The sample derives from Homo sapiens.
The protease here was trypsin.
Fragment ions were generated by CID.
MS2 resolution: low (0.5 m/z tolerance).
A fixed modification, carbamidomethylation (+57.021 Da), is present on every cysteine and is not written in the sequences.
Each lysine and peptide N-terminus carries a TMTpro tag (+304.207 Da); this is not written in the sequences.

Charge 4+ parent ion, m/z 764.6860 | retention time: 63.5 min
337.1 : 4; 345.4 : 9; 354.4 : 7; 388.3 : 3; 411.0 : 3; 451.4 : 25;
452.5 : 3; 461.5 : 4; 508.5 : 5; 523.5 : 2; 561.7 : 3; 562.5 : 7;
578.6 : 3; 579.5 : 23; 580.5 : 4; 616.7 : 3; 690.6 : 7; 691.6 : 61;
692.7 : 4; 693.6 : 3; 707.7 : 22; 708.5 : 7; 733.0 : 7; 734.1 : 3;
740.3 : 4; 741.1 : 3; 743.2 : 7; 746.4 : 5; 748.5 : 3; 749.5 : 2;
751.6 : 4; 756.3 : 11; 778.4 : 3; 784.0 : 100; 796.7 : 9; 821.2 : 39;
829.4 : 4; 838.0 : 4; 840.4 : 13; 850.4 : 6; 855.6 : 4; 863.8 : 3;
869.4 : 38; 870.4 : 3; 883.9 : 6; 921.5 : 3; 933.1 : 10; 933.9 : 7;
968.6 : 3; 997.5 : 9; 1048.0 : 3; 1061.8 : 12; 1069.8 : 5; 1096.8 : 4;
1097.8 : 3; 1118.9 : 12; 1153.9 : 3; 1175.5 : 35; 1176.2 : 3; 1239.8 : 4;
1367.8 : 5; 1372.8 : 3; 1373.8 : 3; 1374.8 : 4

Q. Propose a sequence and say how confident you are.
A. CENIQKPLSSVQENIQQK
Est. probability: 99%
Next best: -

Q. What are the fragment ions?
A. 451.4: y1; 579.5: y2; 707.7: y3; 733.0: y10²⁺; 691.6: b6²⁺; 796.7: b8²⁺; 840.4: b9²⁺; 933.1: b11²⁺; 997.5: b12²⁺; 1061.8: b13²⁺; 1118.9: b14²⁺; 1175.5: b15²⁺; 452.5: y1 isotope; 580.5: y2 isotope

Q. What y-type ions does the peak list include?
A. y1, y2, y3 and y10.

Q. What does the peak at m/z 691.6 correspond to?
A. The ion b6²⁺ gives the peak at m/z 691.6; it corresponds to the first 6 residues (CENIQK), charge 2+.

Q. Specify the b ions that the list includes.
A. b6, b8, b9, b11, b12, b13, b14 and b15.

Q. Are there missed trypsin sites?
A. No, none.